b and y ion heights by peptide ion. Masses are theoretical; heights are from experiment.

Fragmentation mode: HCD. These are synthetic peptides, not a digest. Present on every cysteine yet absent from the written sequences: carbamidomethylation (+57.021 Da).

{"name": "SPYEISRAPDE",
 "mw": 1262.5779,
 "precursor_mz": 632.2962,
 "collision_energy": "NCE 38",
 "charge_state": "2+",
 "data": {"148.06": [7, "y(1)"],"185.09": [68, "b(2)"],"263.09": [7, "y(2)"],"348.16": [27, "b(3)"],"360.14": [42, "y(3)"],"417.21": [3, "b(7)^2"],"431.18": [13, "y(4)"],"452.73": [1, "b(8)^2"],"477.20": [25, "b(4)"],"587.28": [13, "y(5)"],"588.78": [4, "y(10)^2"],"590.28": [3, "b(5)"],"674.31": [76, "y(6)"],"677.31": [1, "b(6)"],"787.39": [100, "y(7)"],"833.42": [9, "b(7)"],"904.45": [3, "b(8)"],"916.44": [95, "y(8)"],"1079.50": [89, "y(9)"],"1116.53": [1, "b(10)"],"1176.55": [2, "y(10)"]}}

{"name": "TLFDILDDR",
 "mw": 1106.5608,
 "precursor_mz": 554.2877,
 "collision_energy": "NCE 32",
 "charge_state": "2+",
 "data": {"175.12": [9, "y(1)"],"215.14": [44, "b(2)"],"290.15": [25, "y(2)"],"405.17": [6, "y(3)"],"477.23": [5, "b(4)"],"518.26": [7, "y(4)"],"631.34": [31, "y(5)"],"746.37": [46, "y(6)"],"893.44": [100, "y(7)"]}}

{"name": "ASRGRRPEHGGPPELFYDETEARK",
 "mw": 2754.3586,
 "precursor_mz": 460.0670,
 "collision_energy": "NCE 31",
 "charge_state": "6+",
 "data": {"147.11": [2, "y(1)"],"159.08": [1, "b(2)"],"261.16": [3, "b(7)^3"],"302.67": [1, "y(5)^2"],"303.21": [1, "y(2)"],"337.83": [1, "y(8)^3"],"342.70": [1, "b(6)^2"],"349.86": [1, "b(9)^3"],"367.20": [3, "y(6)^2"],"368.86": [3, "b(10)^3"],"374.25": [6, "y(3)"],"386.85": [1, "y(9)^3"],"387.87": [100, "b(11)^3"],"420.22": [27, "b(12)^3"],"424.71": [7, "y(7)^2"],"452.57": [6, "b(13)^3"],"455.75": [2, "b(8)^2"],"495.59": [44, "b(14)^3"],"503.29": [5, "y(4)"],"506.24": [20, "y(8)^2"],"524.28": [1, "b(9)^2"],"533.28": [7, "b(15)^3"],"552.79": [1, "b(10)^2"],"579.77": [14, "y(9)^2"],"581.30": [12, "b(11)^2"],"582.30": [3, "b(16)^3"],"604.34": [9, "y(5)"],"629.83": [2, "b(12)^2"],"636.32": [5, "y(10)^2"],"733.38": [8, "y(6)"],"742.88": [8, "b(14)^2"],"749.36": [1, "y(12)^2"],"799.42": [1, "b(15)^2"],"848.41": [13, "y(7)"],"1011.47": [5, "y(8)"],"1158.54": [1, "y(9)"]}}

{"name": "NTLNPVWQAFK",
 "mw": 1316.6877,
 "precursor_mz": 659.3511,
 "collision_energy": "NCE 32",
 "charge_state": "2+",
 "data": {"147.11": [9, "y(1)"],"216.10": [69, "b(2)"],"294.18": [9, "y(2)"],"329.18": [23, "b(3)"],"365.22": [14, "y(3)"],"438.24": [16, "y(7)^2"],"443.22": [7, "b(4)"],"493.28": [17, "y(4)"],"495.26": [2, "y(8)^2"],"540.28": [1, "b(5)"],"639.35": [1, "b(6)"],"679.36": [36, "y(5)"],"778.42": [8, "y(6)"],"825.43": [1, "b(7)"],"875.48": [100, "y(7)"],"989.52": [43, "y(8)"],"1102.60": [16, "y(9)"]}}